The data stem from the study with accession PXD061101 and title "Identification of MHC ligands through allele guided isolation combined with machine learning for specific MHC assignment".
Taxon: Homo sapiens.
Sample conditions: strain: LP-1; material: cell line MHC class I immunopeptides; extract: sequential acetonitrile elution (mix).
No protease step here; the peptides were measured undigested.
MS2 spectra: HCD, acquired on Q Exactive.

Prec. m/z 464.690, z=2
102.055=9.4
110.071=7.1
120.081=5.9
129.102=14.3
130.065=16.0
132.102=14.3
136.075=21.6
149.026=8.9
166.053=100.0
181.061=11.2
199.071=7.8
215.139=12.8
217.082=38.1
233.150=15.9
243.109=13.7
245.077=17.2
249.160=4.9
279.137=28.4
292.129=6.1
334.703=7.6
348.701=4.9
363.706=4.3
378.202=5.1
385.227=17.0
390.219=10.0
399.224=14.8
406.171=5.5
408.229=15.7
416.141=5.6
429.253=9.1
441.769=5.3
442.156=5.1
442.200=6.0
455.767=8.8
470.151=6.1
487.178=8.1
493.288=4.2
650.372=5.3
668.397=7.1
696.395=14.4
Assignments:
* 166.053 = y1
* 279.137 = y2
* 442.200 = y3
* 245.077 = b2
* 416.141 = b4
* 487.178 = b5
* 215.139 = y2-CH4SO
* 378.202 = y3-CH4SO
* 470.151 = b5-NH3
* 217.082 = a2
* 243.109 = internal-NGA
* 292.129 = internal-GAY
* 406.171 = internal-NGAY
* 102.055 = imm(E)
* 136.075 = imm(Y)
Call: DENGAYLM[+15.9949]
Reliability: near certain, 99%
Modified residues: oxidation on M8
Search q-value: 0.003
Observed mass: 927.365 Da